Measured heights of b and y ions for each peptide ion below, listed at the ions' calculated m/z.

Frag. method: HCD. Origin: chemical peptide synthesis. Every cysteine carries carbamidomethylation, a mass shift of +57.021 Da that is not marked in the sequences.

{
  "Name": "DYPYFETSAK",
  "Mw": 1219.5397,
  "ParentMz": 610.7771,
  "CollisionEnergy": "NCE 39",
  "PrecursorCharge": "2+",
  "mz": [147.113, 218.150, 279.098, 305.182, 376.150, 406.230, 471.732, 535.272, 682.341, 845.404, 942.457],
  "relInt": [320, 240, 100, 380, 40, 620, 180, 360, 1000, 760, 370],
  "annotation": ["y_1", "y_2", "b_2", "y_3", "b_3", "y_4", "y_8^2", "y_5", "y_6", "y_7", "y_8"]
}

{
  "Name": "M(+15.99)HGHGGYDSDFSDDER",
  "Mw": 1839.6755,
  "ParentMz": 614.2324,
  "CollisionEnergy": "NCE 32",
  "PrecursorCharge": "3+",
  "mz": [175.119, 240.095, 268.605, 285.102, 297.116, 304.162, 311.127, 342.123, 378.648, 384.662, 419.188, 436.161, 479.182, 479.677, 534.215, 536.203, 537.191, 593.225, 610.725, 621.247, 750.287, 756.288, 768.316, 778.798, 847.327, 871.315, 883.343, 958.347, 970.375, 1073.374, 1085.402, 1248.465, 1362.508],
  "relInt": [120, 30, 40, 120, 130, 710, 20, 30, 70, 60, 190, 460, 100, 130, 300, 30, 500, 120, 30, 1000, 40, 70, 550, 30, 20, 70, 260, 20, 240, 160, 120, 10, 20],
  "annotation": ["y_1", "b_4^2", "b_5^2", "b_2", "b_6^2", "y_2", "y_5^2", "b_3", "b_7^2", "y_6^2", "y_3", "b_8^2", "b_4", "b_9^2", "y_4", "b_5", "b_10^2", "b_6", "b_11^2", "y_5", "y_13^2", "b_7", "y_6", "y_14^2", "y_15^2", "b_8", "y_7", "b_9", "y_8", "b_10", "y_9", "y_10", "y_12"]
}

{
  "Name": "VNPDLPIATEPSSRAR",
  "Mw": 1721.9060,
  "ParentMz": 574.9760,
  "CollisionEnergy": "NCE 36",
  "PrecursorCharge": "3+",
  "mz": [175.119, 214.119, 246.156, 337.191, 452.236, 487.754, 544.296, 592.823, 649.365, 673.374, 706.878, 755.405, 802.417, 903.464, 974.501, 1087.585, 1184.638],
  "relInt": [60, 140, 20, 110, 40, 140, 130, 1000, 560, 160, 160, 410, 20, 50, 80, 20, 30],
  "annotation": ["y_1", "b_2", "y_2", "y_6^2", "y_8^2", "y_9^2", "y_10^2", "y_11^2", "y_12^2", "y_6", "y_13^2", "y_14^2", "y_7", "y_8", "y_9", "y_10", "y_11"]
}

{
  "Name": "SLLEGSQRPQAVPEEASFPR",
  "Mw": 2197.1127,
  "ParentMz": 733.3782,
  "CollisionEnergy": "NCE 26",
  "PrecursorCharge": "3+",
  "mz": [201.123, 314.207, 443.250, 466.727, 484.762, 506.272, 548.791, 577.309, 584.309, 633.844, 664.336, 706.352, 742.386, 806.416, 835.394, 849.932, 871.463, 878.442, 932.447, 942.964, 963.981, 999.506, 1031.516, 1102.553, 1167.612, 1266.680],
  "relInt": [477, 227, 91, 455, 45, 45, 68, 68, 205, 91, 45, 136, 91, 91, 68, 250, 91, 1000, 818, 886, 23, 591, 45, 23, 45, 205],
  "annotation": ["b_2", "b_3", "b_4", "y_8^2", "b_9^2", "y_4", "b_10^2", "y_5", "b_11^2", "b_12^2", "y_12^2", "y_6", "y_13^2", "y_14^2", "y_7", "y_15^2", "b_8", "y_16^2", "y_8", "y_17^2", "b_18^2", "y_18^2", "y_9", "y_10", "b_11", "b_12"]
}

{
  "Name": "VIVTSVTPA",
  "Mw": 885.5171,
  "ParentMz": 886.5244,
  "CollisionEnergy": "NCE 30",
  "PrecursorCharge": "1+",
  "mz": [187.108, 213.160, 288.155, 312.228, 387.224, 413.276, 500.308, 599.376, 700.424],
  "relInt": [712, 1000, 970, 621, 394, 576, 651, 242, 288],
  "annotation": ["y_2", "b_2", "y_3", "b_3", "y_4", "b_4", "b_5", "b_6", "b_7"]
}

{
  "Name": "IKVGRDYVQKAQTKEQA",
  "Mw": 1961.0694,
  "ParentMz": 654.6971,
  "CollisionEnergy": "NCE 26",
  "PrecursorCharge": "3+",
  "mz": [218.114, 242.186, 452.248, 466.272, 516.278, 530.301, 576.299, 594.348, 629.867, 647.344, 669.404, 693.896, 704.357, 744.420, 775.394, 808.468, 811.418, 860.952, 872.989, 903.489, 925.000, 931.536, 1059.595],
  "relInt": [200, 200, 200, 100, 100, 400, 300, 800, 700, 300, 200, 300, 300, 100, 600, 300, 200, 1000, 400, 300, 100, 200, 200],
  "annotation": ["y_2", "b_2", "y_8^2", "b_8^2", "y_9^2", "b_9^2", "y_5", "b_10^2", "b_11^2", "y_11^2", "b_6", "b_12^2", "y_6", "b_13^2", "y_7", "b_14^2", "y_14^2", "y_15^2", "b_15^2", "y_8", "y_16^2", "b_8", "b_9"]
}

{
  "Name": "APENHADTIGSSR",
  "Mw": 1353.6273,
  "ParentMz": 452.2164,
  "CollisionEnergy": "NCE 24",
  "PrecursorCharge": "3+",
  "mz": [169.097, 260.148, 262.151, 275.124, 310.643, 349.183, 368.156, 406.204, 418.680, 472.233, 475.222, 519.289, 529.255, 549.242, 593.776, 620.336, 642.302, 735.363, 806.400, 836.353],
  "relInt": [58, 58, 14, 43, 43, 72, 101, 1000, 159, 29, 72, 130, 58, 43, 319, 87, 420, 72, 29, 145],
  "annotation": ["b_2", "y_5^2", "y_2", "b_5^2", "b_6^2", "y_3", "b_7^2", "y_4", "b_8^2", "y_9^2", "b_9^2", "y_5", "y_10^2", "b_5", "y_11^2", "y_6", "y_12^2", "y_7", "y_8", "b_8"]
}

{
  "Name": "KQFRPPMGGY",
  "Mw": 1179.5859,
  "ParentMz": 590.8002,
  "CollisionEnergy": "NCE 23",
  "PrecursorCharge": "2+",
  "mz": [182.081, 239.103, 257.161, 296.124, 427.165, 443.242, 471.753, 500.263, 526.753, 560.330, 621.270, 777.371, 885.476, 924.440, 942.498, 999.519, 1052.498],
  "relInt": [350, 100, 70, 510, 120, 110, 60, 180, 130, 200, 280, 120, 70, 700, 30, 130, 1000],
  "annotation": ["y_1", "y_2", "b_2", "y_3", "y_4", "b_7^2", "b_8^2", "b_9^2", "y_9^2", "b_4", "y_6", "y_7", "b_7", "y_8", "b_8", "b_9", "y_9"]
}

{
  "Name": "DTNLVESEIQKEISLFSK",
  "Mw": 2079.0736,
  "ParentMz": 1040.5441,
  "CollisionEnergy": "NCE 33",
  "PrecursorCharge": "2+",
  "mz": [147.113, 217.082, 234.145, 331.125, 381.213, 444.209, 494.297, 543.277, 581.329, 672.320, 693.841, 694.413, 704.888, 759.352, 769.409, 793.899, 818.943, 823.456, 875.485, 888.395, 932.507, 951.551, 983.031, 1001.479, 1079.609, 1129.537, 1192.694, 1321.736, 1386.675, 1408.768, 1499.759, 1537.811, 1636.879],
  "relInt": [110, 170, 360, 1000, 340, 800, 100, 230, 310, 120, 30, 130, 50, 30, 80, 30, 90, 210, 50, 50, 50, 170, 30, 60, 150, 20, 170, 70, 90, 240, 40, 370, 160],
  "annotation": ["y_1", "b_2", "y_2", "b_3", "y_3", "b_4", "y_4", "b_5", "y_5", "b_6", "b_12^2", "y_6", "y_12^2", "b_7", "y_13^2", "b_14^2", "y_14^2", "y_7", "y_15^2", "b_8", "y_16^2", "y_8", "y_17^2", "b_9", "y_9", "b_10", "y_10", "y_11", "b_12", "y_12", "b_13", "y_13", "y_14"]
}